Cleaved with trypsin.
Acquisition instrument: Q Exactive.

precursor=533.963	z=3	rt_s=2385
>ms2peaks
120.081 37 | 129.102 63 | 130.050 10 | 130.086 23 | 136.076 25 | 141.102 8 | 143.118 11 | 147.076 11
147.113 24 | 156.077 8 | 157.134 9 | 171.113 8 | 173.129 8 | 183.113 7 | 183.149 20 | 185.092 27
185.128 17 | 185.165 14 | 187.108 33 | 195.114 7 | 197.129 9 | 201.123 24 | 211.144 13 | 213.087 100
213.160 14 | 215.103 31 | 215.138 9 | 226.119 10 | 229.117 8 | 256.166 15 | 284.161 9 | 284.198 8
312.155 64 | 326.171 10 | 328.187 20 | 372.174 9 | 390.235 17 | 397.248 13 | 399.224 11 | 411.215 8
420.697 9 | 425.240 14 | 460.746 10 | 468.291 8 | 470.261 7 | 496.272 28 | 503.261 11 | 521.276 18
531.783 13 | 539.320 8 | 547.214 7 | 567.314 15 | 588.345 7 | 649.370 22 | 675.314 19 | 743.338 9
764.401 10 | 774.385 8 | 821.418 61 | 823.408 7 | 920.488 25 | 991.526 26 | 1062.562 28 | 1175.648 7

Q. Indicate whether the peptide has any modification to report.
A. No modifications to list.

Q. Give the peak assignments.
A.
  147.113 y1
  390.235 y4
  521.276 y5
  649.370 y6
  764.401 y7
  821.418 y8
  411.215 y8^2
  920.488 y9
  460.746 y9^2
  991.526 y10
  1062.562 y11
  531.783 y11^2
  1175.648 y12
  496.272 y15^3
  211.144 b2
  326.171 b3
  425.240 b4
  129.102 y1-H2O
  130.086 y1-NH3
  187.108 y4-NH3^2
  503.261 y5-H2O
  183.149 a2
  397.248 a4
  256.166 internal-LAA
  284.198 internal-VLA
  312.155 internal-PDV
  328.187 internal-DVL
  399.224 internal-DVLA
  567.314 internal-PDVLAA

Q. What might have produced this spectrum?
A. LPDVLAAVGDKMSGVK (prob. 99%)